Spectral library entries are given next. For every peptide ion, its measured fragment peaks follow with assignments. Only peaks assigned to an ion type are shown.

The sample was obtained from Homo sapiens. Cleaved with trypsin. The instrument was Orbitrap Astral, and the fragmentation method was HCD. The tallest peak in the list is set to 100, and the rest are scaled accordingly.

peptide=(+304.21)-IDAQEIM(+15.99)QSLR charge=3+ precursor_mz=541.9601
[175.118] 35 y1+
[503.288] 38 y4+
[533.329] 100 b2+
[586.328] 51 y5-CH4SO+
[604.363] 25 b3+
[732.419] 61 b4+
Match confidence: 98%

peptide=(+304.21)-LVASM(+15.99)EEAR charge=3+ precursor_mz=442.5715
[175.117] 20 y1+
[246.156] 30 y2+
[375.198] 25 y3+
[390.303] 31 a1+
[418.297] 93 b1+
[486.227] 16 y4-H2O+
[504.237] 35 y4+
[517.368] 100 b2+
[560.411] 12 a3+
[588.403] 49 b3+
[674.311] 51 y6-CH4SO+
[675.438] 11 b4+
[745.348] 21 y7-CH4SO+
[809.344] 16 y7+
Match confidence: 99%

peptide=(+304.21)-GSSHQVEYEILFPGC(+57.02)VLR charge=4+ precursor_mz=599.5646
[110.072] 10 Imm-H
[120.081] 78 Imm-F
[155.081] 12 int(PG)
[315.113] 11 int(PGC(+57.02))
[351.190] 25 y6++
[401.210] 91 b5++
[450.745] 41 b6++
[515.266] 67 b7++
[588.285] 13 b8-NH3++
[596.796] 55 b8++
[604.321] 37 y5+
[661.317] 100 b9++
[673.358] 15 b4+
[684.346] 16 y6-NH3+
[701.377] 79 y6+
[717.862] 31 b10++
[774.397] 9 b11++
[848.442] 11 y7+
[961.519] 11 y8+
Match confidence: 99%

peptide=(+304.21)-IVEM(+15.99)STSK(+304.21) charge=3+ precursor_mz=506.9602
[259.073] 7 int(EM(+15.99)-H2O)
[277.084] 11 int(EM(+15.99))
[305.215] 18 whole tag
[390.303] 16 a1+
[418.298] 85 b1+
[451.320] 44 y1+
[489.371] 5 a2+
[500.956] 7 precursor-H2O+++
[517.367] 100 b2+
[520.341] 5 y2-H2O+
[538.351] 74 y2+
[618.415] 7 a3+
[639.397] 17 y3+
[646.408] 100 b3+
[726.432] 19 y4+
[729.445] 7 b4-CH4SO+
[793.439] 9 b4+
Match confidence: 99%

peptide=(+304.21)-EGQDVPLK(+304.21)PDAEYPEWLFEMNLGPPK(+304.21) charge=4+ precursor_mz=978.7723
[120.080] 25 Imm-F
[136.075] 12 Imm-Y
[155.081] 10 int(GP)
[159.092] 43 Imm-W
[227.102] 17 int(PE)
[246.089] 14 int(MN)
[274.690] 32 y2++
[277.118] 21 int(FE)
[284.125] 10 int(PDA)
[305.214] 26 whole tag
[323.216] 39 y3++
[413.182] 27 int(PEW)
[451.319] 40 y1+
[548.373] 62 y2+
[643.444] 17 int(PLK(+304.21))
[645.425] 92 y3+
[702.446] 100 y4+
[734.363] 42 b4+
[738.439] 83 b8++
[833.430] 50 b5+
[844.476] 10 b10++
[880.004] 13 b11++
[944.518] 28 b12++
[1026.052] 37 b13++
[1043.578] 18 b7+
[1139.107] 31 b15++
[1475.881] 12 b8+
Match confidence: 99%

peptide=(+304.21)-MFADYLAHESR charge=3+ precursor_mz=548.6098
[110.071] 42 Imm-H
[120.080] 19 Imm-F
[136.075] 96 Imm-Y
[175.119] 13 y1+
[209.102] 15 int(AH)
[249.159] 5 int(YL-CO)
[262.151] 28 y2+
[264.628] 23 y4++
[267.107] 9 int(HE)
[277.156] 5 int(YL)
[300.147] 9 y5++
[305.213] 14 whole tag
[322.188] 6 int(LAH)
[338.145] 7 int(AHE)
[391.192] 17 y3+
[436.254] 33 b1+
[511.226] 7 y4-NH3+
[528.252] 40 y4+
[582.262] 5 y5-NH3+
[583.323] 35 b2+
[599.288] 64 y5+
[654.361] 12 b3+
[712.375] 22 y6+
[769.387] 100 b4+
[875.432] 11 y7+
[932.450] 16 b5+
[990.460] 11 y8+
[1045.531] 5 b6+
[1061.496] 7 y9+
Match confidence: 99%